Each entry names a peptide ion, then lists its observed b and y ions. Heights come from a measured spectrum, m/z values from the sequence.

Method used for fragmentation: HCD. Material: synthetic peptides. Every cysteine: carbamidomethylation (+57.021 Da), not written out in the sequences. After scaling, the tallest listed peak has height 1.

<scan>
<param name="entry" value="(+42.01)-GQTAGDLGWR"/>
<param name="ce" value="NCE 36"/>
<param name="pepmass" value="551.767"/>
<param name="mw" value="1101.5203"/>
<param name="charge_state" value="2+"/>
<mz>175.119 228.098 329.146 361.198 400.183 418.220 531.304 646.331 703.352 774.389 875.437</mz>
<intensity>0.60 0.44 0.16 0.08 0.03 0.31 0.88 0.16 1.00 0.59 0.41</intensity>
<ion>"y1" "b2" "b3" "y2" "b4" "y3" "y4" "y5" "y6" "y7" "y8"</ion>
</scan>

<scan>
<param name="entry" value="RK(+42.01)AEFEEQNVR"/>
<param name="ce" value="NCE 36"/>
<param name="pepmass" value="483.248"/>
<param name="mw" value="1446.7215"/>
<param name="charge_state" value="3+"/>
<mz>164.111 175.119 264.150 274.187 327.214 388.230 398.251 516.289 527.294 645.331 674.362 774.374 803.405 921.442 932.447</mz>
<intensity>0.01 0.29 0.03 0.10 0.09 0.23 0.27 0.37 1.00 0.38 0.39 0.15 0.20 0.02 0.03</intensity>
<ion>"b2^2" "y1" "b4^2" "y2" "b2" "y3" "b3" "y4" "b4" "y5" "b5" "y6" "b6" "y7" "b7"</ion>
</scan>

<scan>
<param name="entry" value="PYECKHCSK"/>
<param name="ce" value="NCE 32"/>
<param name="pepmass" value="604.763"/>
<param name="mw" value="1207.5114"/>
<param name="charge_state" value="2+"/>
<mz>147.113 234.145 261.123 390.166 394.175 474.705 488.194 531.234 556.237 659.329 678.292 819.360 948.403 975.381 1111.466</mz>
<intensity>0.39 0.23 0.82 0.44 0.49 0.16 0.16 0.80 0.69 0.20 0.15 0.69 1.00 0.10 0.68</intensity>
<ion>"y1" "y2" "b2" "b3" "y3" "y7^2" "b7^2" "y4" "y8^2" "y5" "b5" "y6" "y7" "b7" "y8"</ion>
</scan>

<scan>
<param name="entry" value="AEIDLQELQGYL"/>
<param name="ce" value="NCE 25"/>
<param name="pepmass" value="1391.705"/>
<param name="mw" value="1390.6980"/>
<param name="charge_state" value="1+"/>
<mz>201.087 314.171 429.198 480.245 542.282 593.329 670.341 722.372 799.383 850.430 912.467 963.515 1040.526 1078.542 1097.547 1191.626 1260.611</mz>
<intensity>0.04 0.04 0.15 0.07 0.22 0.10 0.40 0.10 1.00 0.12 0.80 0.04 0.53 0.01 0.56 0.02 0.40</intensity>
<ion>"b2" "b3" "b4" "y4" "b5" "y5" "b6" "y6" "b7" "y7" "b8" "y8" "b9" "y9" "b10" "y10" "b11"</ion>
</scan>

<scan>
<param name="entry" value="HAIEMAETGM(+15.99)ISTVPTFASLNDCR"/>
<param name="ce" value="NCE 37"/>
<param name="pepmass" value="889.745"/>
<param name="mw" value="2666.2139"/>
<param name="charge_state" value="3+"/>
<mz>175.119 209.103 226.119 322.187 335.150 391.679 442.203 451.230 544.231 564.219 582.270 653.308 677.304 764.336 782.350 835.373 883.398 940.419 982.441 1083.489 1087.455 1180.542 1200.539 1279.610</mz>
<intensity>0.30 0.20 0.09 0.10 0.60 0.06 0.05 0.08 0.08 0.09 0.14 0.31 0.06 0.16 0.18 0.20 0.07 0.28 0.17 0.09 0.32 1.00 0.05 0.06</intensity>
<ion>"y1" "b2" "b4^2" "b3" "y2" "b7^2" "b8^2" "b4" "b10^2" "y4" "b5" "b6" "y5" "y6" "b7" "y7" "b8" "b9" "y8" "y9" "b10" "y10" "b11" "y11"</ion>
</scan>

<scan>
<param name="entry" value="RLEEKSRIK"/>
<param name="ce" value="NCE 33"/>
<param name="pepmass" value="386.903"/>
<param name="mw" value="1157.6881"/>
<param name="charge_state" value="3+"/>
<mz>147.113 252.169 260.197 270.192 316.216 380.737 399.235 416.298 450.257 503.330 506.799 528.278 631.425 656.373 760.468 889.510</mz>
<intensity>0.43 0.02 0.08 0.35 0.06 0.04 0.64 0.07 0.18 1.00 0.07 0.30 0.17 0.05 0.06 0.02</intensity>
<ion>"y1" "y4^2" "y2" "b2" "y5^2" "y6^2" "b3" "y3" "b7^2" "y4" "b8^2" "b4" "y5" "b5" "y6" "y7"</ion>
</scan>

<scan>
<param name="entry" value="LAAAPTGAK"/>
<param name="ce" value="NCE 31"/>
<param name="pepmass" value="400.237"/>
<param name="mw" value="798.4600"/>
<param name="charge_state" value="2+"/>
<mz>147.113 185.128 218.150 237.140 256.166 275.171 376.219 473.272 544.309 615.346 686.383</mz>
<intensity>0.11 0.54 0.02 0.09 0.19 0.26 0.11 1.00 0.23 0.71 0.39</intensity>
<ion>"y1" "b2" "y2" "y5^2" "b3" "y3" "y4" "y5" "y6" "y7" "y8"</ion>
</scan>

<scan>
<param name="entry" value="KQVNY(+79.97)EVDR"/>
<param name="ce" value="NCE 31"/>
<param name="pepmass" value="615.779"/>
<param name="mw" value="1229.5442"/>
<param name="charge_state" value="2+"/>
<mz>175.119 257.161 290.146 356.229 389.214 438.168 518.257 551.732 713.302 761.287 842.344 875.329 941.413 974.398 1056.440 1102.456</mz>
<intensity>0.31 0.10 0.09 0.12 0.08 0.05 0.08 0.06 0.02 0.13 0.04 0.49 0.04 1.00 0.11 0.16</intensity>
<ion>"y1" "b2" "y2" "b3" "y3" "y6^2" "y4" "y8^2" "b5" "y5" "b6" "y6" "b7" "y7" "b8" "y8"</ion>
</scan>

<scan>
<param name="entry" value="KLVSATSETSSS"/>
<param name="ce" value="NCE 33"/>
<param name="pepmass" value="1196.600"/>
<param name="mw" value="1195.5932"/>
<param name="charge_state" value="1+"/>
<mz>193.082 242.186 341.255 381.162 428.287 499.324 510.204 597.236 600.372 687.404 698.284 816.446 917.494 1004.526 1091.558</mz>
<intensity>0.07 0.12 0.60 0.06 0.44 1.00 0.05 0.07 0.79 0.52 0.06 0.93 0.61 0.31 0.25</intensity>
<ion>"y2" "b2" "b3" "y4" "b4" "b5" "y5" "y6" "b6" "b7" "y7" "b8" "b9" "b10" "b11"</ion>
</scan>

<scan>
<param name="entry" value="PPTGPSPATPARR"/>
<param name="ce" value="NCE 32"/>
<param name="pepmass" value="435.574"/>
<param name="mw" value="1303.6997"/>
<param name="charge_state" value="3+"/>
<mz>175.119 195.113 250.159 296.160 300.682 353.182 384.727 428.243 476.770 499.310 505.281 537.267 555.804 600.358 604.331 671.395 705.357 768.448 855.480 1009.554</mz>
<intensity>0.19 0.04 0.10 0.02 0.03 0.04 0.17 0.05 0.21 0.16 0.82 0.10 1.00 0.04 0.99 0.02 0.06 0.07 0.01 0.02</intensity>
<ion>"y1" "b2" "y4^2" "b3" "y5^2" "b4" "y7^2" "y8^2" "y9^2" "y4" "y10^2" "b6" "y11^2" "y5" "y12^2" "y6" "b8" "y7" "y8" "y10"</ion>
</scan>

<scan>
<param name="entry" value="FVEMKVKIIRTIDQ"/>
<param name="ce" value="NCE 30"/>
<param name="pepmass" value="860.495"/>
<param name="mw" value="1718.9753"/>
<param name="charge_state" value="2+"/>
<mz>147.076 247.144 376.187 507.227 632.336 672.905 673.405 729.947 734.391 737.427 745.420 787.460 858.504</mz>
<intensity>0.39 0.97 1.00 0.13 0.24 0.12 0.14 0.09 0.26 0.21 0.32 0.26 0.50</intensity>
<ion>"y1" "b2" "b3" "b4" "y5" "y11^2" "b11^2" "b12^2" "b6" "y12^2" "y6" "b13^2" "y7"</ion>
</scan>